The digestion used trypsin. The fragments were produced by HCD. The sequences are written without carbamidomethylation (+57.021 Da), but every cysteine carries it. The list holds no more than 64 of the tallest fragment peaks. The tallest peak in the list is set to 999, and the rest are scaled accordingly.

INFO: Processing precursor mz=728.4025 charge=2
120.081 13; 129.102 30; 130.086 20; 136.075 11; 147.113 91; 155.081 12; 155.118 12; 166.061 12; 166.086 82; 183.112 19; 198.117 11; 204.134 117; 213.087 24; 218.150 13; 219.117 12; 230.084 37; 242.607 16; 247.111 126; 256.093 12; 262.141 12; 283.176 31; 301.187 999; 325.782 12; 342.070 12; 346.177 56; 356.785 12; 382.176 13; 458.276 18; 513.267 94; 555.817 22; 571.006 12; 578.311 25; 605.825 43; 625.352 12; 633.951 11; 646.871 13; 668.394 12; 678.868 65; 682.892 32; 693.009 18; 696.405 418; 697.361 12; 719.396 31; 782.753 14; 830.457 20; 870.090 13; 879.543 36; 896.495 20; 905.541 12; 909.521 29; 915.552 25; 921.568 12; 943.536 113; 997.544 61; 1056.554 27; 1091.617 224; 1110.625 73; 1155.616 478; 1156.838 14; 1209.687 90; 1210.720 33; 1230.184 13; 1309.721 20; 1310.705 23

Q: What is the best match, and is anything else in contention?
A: VM[Oxidation]VITRNLPDPGK (confident)

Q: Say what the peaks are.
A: y1 at 147.113, y2 at 204.134, y3 at 301.187, y5 at 513.267, y8 at 896.495, y9 at 997.544, y10 at 1110.625, y10++ at 555.817, y11 at 1209.687, y12++ at 678.868, b2 at 247.111, b3 at 346.177, b7 at 830.457, b8 at 943.536, b10 at 1155.616, b10++ at 578.311, y1-H2O at 129.102, y1-NH3 at 130.086, y3-H2O at 283.176, y12-CH4SO++ at 646.871, b2-CH4SO at 183.112, b8-CH4SO at 879.543, b10-CH4SO at 1091.617, a2 at 219.117, precursor-CH4SO++ at 696.405, precursor-H2O++ at 719.396, internal PG at 155.081, internal PD at 213.087

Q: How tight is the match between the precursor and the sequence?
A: The expected m/z is 728.4030, making the error -0.7 ppm.

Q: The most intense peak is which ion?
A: You are looking at y3 at m/z 301.187, which corresponds to the last 3 residues (PGK), charge 1+.

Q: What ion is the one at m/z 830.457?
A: The signal at m/z 830.457 is annotated b7: the first 7 residues (VMVITRN), charge 1+.